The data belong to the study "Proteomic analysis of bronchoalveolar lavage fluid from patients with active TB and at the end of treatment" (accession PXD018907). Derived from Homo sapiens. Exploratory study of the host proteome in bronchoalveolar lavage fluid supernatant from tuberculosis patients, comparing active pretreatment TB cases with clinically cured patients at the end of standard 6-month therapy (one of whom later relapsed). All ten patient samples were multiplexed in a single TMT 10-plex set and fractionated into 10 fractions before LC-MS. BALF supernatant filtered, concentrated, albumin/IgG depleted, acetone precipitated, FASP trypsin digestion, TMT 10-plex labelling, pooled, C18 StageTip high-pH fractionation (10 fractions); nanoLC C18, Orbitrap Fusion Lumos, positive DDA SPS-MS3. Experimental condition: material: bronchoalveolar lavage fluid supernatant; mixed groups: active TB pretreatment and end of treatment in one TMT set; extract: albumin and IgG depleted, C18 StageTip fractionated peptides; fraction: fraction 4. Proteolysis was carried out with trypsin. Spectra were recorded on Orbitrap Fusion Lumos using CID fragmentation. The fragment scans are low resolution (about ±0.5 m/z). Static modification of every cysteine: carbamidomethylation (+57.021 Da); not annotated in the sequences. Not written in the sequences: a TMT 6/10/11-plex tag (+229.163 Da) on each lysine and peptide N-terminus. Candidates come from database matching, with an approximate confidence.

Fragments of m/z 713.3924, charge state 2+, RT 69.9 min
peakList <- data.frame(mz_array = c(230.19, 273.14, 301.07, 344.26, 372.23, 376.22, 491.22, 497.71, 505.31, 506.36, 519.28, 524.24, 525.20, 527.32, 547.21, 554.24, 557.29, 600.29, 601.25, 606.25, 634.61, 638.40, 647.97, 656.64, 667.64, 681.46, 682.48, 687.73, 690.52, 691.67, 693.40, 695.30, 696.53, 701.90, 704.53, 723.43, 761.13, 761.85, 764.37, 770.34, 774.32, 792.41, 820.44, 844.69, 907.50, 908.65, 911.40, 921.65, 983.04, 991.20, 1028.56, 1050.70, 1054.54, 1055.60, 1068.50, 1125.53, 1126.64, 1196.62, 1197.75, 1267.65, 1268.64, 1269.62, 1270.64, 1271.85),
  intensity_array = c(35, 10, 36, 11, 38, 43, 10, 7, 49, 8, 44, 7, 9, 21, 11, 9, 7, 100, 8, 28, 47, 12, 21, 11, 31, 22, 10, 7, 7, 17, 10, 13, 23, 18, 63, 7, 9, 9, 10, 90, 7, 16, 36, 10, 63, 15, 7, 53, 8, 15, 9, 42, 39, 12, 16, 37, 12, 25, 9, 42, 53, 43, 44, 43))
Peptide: AAFSWEEK
Posterior probability: 99%
Calculated monoisotopic mass: 1424.7706 Da
Error: -0.2 ppm
Explained intensity: 38%
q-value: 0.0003
Source protein: Hemopexin (HPX, P02790)
Location: 310-317
Measured neutral mass: 1424.770 Da
Peak assignments: 273.14 a1+ | 301.07 b1+ | 344.26 a2+ | 372.23 b2+ | 376.22 y1+ | 491.22 a3+ | 505.31 y2+ | 506.36 y2+ iso1 | 519.28 b3+ | 554.24 y7-H2O++ | 606.25 b4+ | 704.53 prec-H2O++ | 764.37 a5+ | 774.32 b5-H2O+ | 792.41 b5+ | 820.44 y4+ | 907.50 y5+ | 908.65 y5+ iso1 | 1054.54 y6+ | 1055.60 y6+ iso1 | 1125.53 y7+ | 1126.64 y7+ iso1